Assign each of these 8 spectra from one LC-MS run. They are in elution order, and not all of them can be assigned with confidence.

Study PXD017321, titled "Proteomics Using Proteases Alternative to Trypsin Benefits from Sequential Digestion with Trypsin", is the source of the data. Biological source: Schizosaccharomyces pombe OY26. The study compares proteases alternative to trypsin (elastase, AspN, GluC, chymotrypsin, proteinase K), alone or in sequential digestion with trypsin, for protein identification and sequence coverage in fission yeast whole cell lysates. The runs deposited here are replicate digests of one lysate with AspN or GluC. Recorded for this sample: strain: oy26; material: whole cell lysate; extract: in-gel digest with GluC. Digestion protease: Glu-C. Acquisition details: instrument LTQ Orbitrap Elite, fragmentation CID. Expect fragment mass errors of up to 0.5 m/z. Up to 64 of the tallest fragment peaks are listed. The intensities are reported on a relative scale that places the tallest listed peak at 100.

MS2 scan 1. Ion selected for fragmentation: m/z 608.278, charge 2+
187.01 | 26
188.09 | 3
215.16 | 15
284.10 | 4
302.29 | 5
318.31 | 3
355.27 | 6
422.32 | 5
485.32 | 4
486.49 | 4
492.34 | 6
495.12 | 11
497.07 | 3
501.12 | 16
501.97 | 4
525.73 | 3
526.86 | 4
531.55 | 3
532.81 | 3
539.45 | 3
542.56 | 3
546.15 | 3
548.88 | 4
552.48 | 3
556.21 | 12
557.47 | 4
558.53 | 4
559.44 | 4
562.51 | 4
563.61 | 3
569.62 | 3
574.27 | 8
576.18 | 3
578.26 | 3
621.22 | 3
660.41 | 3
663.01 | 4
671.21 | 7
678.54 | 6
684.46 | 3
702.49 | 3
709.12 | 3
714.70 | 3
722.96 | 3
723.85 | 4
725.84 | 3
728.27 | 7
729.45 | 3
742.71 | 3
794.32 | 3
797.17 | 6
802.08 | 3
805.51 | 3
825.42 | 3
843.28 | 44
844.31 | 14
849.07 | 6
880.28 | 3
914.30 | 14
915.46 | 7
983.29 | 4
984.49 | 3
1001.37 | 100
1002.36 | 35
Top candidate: unidentified

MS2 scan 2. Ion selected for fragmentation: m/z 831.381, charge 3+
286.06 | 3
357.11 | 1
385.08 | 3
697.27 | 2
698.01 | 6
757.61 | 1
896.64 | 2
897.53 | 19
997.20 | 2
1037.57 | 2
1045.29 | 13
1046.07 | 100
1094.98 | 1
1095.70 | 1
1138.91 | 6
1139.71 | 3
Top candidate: SESVPTVPQTTRPGPRC[Carbamidomethyl]YNC[Carbamidomethyl]GE
Chance of being right: 60%
Marked peaks:
286.06 | 3 b(3)-H2O
357.11 | 1 ?
385.08 | 3 b(4)-H2O
697.27 | 2 y(18)(3+)
698.01 | 6 ?
757.61 | 1 ?
896.64 | 2 ?
897.53 | 19 ?
997.20 | 2 ?
1037.57 | 2 ?
1045.29 | 13 y(18)(2+)
1046.07 | 100 ?
1094.98 | 1 ?
1095.70 | 1 ?
1138.91 | 6 y(20)(2+)
1139.71 | 3 ?

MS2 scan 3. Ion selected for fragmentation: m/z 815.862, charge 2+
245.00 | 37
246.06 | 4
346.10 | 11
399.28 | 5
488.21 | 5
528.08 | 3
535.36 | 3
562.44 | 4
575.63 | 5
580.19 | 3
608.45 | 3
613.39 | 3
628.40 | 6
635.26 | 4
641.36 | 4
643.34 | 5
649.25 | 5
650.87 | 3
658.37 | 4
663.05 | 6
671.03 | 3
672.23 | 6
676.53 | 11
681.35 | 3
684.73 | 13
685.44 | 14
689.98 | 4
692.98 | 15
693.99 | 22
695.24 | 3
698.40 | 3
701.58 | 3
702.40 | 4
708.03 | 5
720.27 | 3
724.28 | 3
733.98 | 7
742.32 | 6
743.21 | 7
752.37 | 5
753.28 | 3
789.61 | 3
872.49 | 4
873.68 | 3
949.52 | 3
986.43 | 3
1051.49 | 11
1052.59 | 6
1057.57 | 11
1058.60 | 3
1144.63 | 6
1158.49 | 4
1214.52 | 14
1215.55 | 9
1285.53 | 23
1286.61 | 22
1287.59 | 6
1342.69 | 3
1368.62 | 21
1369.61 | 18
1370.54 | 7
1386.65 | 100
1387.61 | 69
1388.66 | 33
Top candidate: LDSPMHAGNQYATPE
Chance of being right: 99%
Marked peaks:
245.00 | 37 y(2)
246.06 | 4 ?
346.10 | 11 y(3)
399.28 | 5 ?
488.21 | 5 ?
528.08 | 3 ?
535.36 | 3 ?
562.44 | 4 ?
575.63 | 5 ?
580.19 | 3 y(5)
608.45 | 3 ?
613.39 | 3 ?
628.40 | 6 ?
635.26 | 4 ?
641.36 | 4 ?
643.34 | 5 ?
649.25 | 5 ?
650.87 | 3 ?
658.37 | 4 y(12)(2+)
663.05 | 6 ?
671.03 | 3 ?
672.23 | 6 ?
676.53 | 11 ?
681.35 | 3 b(6)
684.73 | 13 ?
685.44 | 14 ?
689.98 | 4 ?
692.98 | 15 y(13)-H2O(2+)
693.99 | 22 b(13)(2+)
695.24 | 3 ?
698.40 | 3 ?
701.58 | 3 ?
702.40 | 4 ?
708.03 | 5 ?
720.27 | 3 ?
724.28 | 3 a(7)
733.98 | 7 ?
742.32 | 6 ?
743.21 | 7 ?
752.37 | 5 b(7)
753.28 | 3 b(7)+i
789.61 | 3 ?
872.49 | 4 ?
873.68 | 3 ?
949.52 | 3 ?
986.43 | 3 ?
1051.49 | 11 b(10)
1052.59 | 6 b(10)+i
1057.57 | 11 ?
1058.60 | 3 ?
1144.63 | 6 ?
1158.49 | 4 ?
1214.52 | 14 b(11)
1215.55 | 9 b(11)+i
1285.53 | 23 b(12)
1286.61 | 22 b(12)+i
1287.59 | 6 ?
1342.69 | 3 ?
1368.62 | 21 b(13)-H2O
1369.61 | 18 ?
1370.54 | 7 ?
1386.65 | 100 b(13)
1387.61 | 69 b(13)+i
1388.66 | 33 ?

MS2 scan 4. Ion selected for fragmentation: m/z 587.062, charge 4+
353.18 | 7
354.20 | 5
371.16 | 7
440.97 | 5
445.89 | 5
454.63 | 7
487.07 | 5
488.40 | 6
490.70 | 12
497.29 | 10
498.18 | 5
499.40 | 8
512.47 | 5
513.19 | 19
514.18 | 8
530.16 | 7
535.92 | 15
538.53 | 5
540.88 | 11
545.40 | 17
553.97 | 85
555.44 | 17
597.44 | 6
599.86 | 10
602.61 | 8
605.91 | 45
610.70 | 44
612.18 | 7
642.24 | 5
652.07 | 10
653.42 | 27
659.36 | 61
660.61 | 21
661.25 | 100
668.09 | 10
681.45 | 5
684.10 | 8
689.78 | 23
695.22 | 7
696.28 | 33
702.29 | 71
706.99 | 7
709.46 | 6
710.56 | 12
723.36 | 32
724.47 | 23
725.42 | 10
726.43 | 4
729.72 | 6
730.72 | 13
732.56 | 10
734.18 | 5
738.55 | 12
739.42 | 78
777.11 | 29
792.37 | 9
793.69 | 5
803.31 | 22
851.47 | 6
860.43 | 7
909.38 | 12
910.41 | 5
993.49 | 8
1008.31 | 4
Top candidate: unknown

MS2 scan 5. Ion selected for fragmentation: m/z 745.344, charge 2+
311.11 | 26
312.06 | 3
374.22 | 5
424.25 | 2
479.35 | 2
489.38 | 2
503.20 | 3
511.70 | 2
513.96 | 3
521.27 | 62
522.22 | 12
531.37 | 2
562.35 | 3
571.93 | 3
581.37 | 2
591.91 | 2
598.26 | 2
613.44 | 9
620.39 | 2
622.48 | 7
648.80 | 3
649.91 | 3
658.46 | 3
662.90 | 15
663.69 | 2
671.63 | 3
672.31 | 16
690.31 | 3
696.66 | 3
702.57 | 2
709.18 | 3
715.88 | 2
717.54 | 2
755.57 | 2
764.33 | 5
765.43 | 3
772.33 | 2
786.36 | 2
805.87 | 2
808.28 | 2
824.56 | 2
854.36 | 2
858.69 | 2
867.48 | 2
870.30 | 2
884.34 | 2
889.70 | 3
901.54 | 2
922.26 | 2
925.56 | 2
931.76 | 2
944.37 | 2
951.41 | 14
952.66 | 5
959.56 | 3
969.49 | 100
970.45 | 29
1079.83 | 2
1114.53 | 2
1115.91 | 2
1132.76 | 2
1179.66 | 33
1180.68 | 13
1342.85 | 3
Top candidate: unidentified

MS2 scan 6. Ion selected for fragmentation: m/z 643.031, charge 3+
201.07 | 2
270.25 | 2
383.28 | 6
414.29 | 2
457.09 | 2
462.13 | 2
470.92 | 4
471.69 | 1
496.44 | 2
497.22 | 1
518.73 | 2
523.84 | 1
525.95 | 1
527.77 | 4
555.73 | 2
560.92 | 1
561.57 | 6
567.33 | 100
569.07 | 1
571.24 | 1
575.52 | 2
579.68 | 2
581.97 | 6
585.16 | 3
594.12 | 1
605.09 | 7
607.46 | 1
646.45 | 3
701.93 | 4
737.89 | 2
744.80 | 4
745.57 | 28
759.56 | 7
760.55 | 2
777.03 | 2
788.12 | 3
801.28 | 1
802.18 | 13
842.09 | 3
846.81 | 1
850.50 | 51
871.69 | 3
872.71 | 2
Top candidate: DLPLSNMRKIIASRLAE
Chance of being right: 90%
Marked peaks:
201.07 | 2 ?
270.25 | 2 ?
383.28 | 6 ?
414.29 | 2 ?
457.09 | 2 ?
462.13 | 2 ?
470.92 | 4 ?
471.69 | 1 ?
496.44 | 2 ?
497.22 | 1 ?
518.73 | 2 ?
523.84 | 1 ?
525.95 | 1 ?
527.77 | 4 ?
555.73 | 2 ?
560.92 | 1 ?
561.57 | 6 ?
567.33 | 100 y(15)(3+)
569.07 | 1 ?
571.24 | 1 ?
575.52 | 2 ?
579.68 | 2 ?
581.97 | 6 ?
585.16 | 3 b(10)(2+)
594.12 | 1 ?
605.09 | 7 ?
607.46 | 1 ?
646.45 | 3 y(6)
701.93 | 4 ?
737.89 | 2 ?
744.80 | 4 ?
745.57 | 28 ?
759.56 | 7 y(7)
760.55 | 2 y(7)+i
777.03 | 2 ?
788.12 | 3 ?
801.28 | 1 ?
802.18 | 13 ?
842.09 | 3 ?
846.81 | 1 ?
850.50 | 51 ?
871.69 | 3 ?
872.71 | 2 ?

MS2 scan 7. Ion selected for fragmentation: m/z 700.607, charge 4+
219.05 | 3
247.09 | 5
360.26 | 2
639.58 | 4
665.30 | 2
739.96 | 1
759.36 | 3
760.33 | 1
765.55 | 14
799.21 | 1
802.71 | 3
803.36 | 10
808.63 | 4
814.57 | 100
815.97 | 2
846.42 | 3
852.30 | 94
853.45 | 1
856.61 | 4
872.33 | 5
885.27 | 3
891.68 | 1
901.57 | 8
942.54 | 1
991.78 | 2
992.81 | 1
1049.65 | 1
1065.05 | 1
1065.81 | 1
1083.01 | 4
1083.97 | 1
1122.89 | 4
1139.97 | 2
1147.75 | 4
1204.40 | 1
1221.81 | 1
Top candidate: VFLPVDFVTADKFDKDAKVGSATAEE
Chance of being right: 90%
Marked peaks:
219.05 | 3 a(2)
247.09 | 5 b(2)
360.26 | 2 b(3)
639.58 | 4 ?
665.30 | 2 ?
739.96 | 1 ?
759.36 | 3 ?
760.33 | 1 ?
765.55 | 14 ?
799.21 | 1 ?
802.71 | 3 ?
803.36 | 10 ?
808.63 | 4 ?
814.57 | 100 ?
815.97 | 2 ?
846.42 | 3 ?
852.30 | 94 ?
853.45 | 1 ?
856.61 | 4 ?
872.33 | 5 ?
885.27 | 3 ?
891.68 | 1 ?
901.57 | 8 ?
942.54 | 1 ?
991.78 | 2 ?
992.81 | 1 ?
1049.65 | 1 ?
1065.05 | 1 ?
1065.81 | 1 ?
1083.01 | 4 ?
1083.97 | 1 ?
1122.89 | 4 y(21)(2+)
1139.97 | 2 ?
1147.75 | 4 ?
1204.40 | 1 ?
1221.81 | 1 ?

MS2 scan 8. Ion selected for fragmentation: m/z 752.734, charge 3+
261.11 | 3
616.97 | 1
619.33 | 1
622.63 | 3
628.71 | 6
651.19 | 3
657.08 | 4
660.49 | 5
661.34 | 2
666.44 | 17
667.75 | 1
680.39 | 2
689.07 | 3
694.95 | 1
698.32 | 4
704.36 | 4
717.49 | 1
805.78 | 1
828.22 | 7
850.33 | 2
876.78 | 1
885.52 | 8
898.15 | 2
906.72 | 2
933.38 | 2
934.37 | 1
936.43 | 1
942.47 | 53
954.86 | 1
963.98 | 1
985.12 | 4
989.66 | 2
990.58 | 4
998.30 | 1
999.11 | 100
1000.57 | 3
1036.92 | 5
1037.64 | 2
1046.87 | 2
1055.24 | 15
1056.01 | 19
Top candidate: LASDPIIRSHLSSLYDNLLE
Chance of being right: 40%
Other possibilities: LFKGHDDAVRALEESELITI (prob. 10%)
More than one sequence is compatible with the scan.
Marked peaks, taking the likeliest candidate:
261.11 | 3 y(2)
616.97 | 1 ?
619.33 | 1 ?
622.63 | 3 ?
628.71 | 6 ?
651.19 | 3 ?
657.08 | 4 ?
660.49 | 5 ?
661.34 | 2 ?
666.44 | 17 b(18)(3+)
667.75 | 1 ?
680.39 | 2 ?
689.07 | 3 ?
694.95 | 1 ?
698.32 | 4 ?
704.36 | 4 ?
717.49 | 1 ?
805.78 | 1 ?
828.22 | 7 ?
850.33 | 2 ?
876.78 | 1 ?
885.52 | 8 ?
898.15 | 2 ?
906.72 | 2 ?
933.38 | 2 ?
934.37 | 1 ?
936.43 | 1 ?
942.47 | 53 b(17)(2+)
954.86 | 1 ?
963.98 | 1 ?
985.12 | 4 ?
989.66 | 2 ?
990.58 | 4 ?
998.30 | 1 ?
999.11 | 100 ?
1000.57 | 3 ?
1036.92 | 5 y(18)(2+)
1037.64 | 2 ?
1046.87 | 2 ?
1055.24 | 15 b(19)(2+)
1056.01 | 19 ?